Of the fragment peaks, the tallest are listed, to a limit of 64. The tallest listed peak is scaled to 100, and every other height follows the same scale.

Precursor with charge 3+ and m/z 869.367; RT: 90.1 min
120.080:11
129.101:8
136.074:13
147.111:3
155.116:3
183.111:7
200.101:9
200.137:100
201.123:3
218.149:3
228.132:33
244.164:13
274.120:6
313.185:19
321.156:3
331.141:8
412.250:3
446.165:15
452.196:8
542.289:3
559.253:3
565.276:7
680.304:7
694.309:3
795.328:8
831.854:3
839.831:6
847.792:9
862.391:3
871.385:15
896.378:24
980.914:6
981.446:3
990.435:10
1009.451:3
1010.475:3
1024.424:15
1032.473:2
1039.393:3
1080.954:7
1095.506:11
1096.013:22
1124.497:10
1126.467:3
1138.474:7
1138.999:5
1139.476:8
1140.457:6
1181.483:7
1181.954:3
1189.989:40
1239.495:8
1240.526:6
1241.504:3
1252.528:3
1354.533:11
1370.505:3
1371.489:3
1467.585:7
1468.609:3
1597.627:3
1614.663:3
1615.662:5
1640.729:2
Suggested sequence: NICDISCDKFLDDDITDDIMCAK, 99%
Monoisotopic mass: 2605.1056 Da; Explained intensity: 63%; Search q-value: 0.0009; Precursor neutral mass: 2605.079 Da
Marked peaks: 200.137 (a2), 1189.989 (y21++), 228.132 (b2), 896.378 (y8), 446.165 (b4), 1024.424 (y18++), 120.080 (F immonium), 1354.533 (y12), 1124.497 (y10), 452.196 (y4), 795.328 (y7), 1139.476 (b10), 1239.495 (y11), 129.101 (y1-H2O), 331.141 (b3), 1138.474 (y20++), 565.276 (y5), 680.304 (y6), 1080.954 (y19++), 1181.483 (y21-NH3++), 980.914 (y17++), 1615.662 (y14 13C), 1614.663 (y14), 147.111 (y1), 201.123 (y2-NH3), 1597.627 (b14), 1009.451 (y9), 321.156 (y3), 218.149 (y2), 559.253 (b5)

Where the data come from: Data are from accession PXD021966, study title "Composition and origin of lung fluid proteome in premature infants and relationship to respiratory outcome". Source species: Homo sapiens. Conditions of this sample: material: tracheal aspirate; clinical group: intubated premature infant with lung injury. The protease used was trypsin. These are HCD spectra acquired on Q Exactive.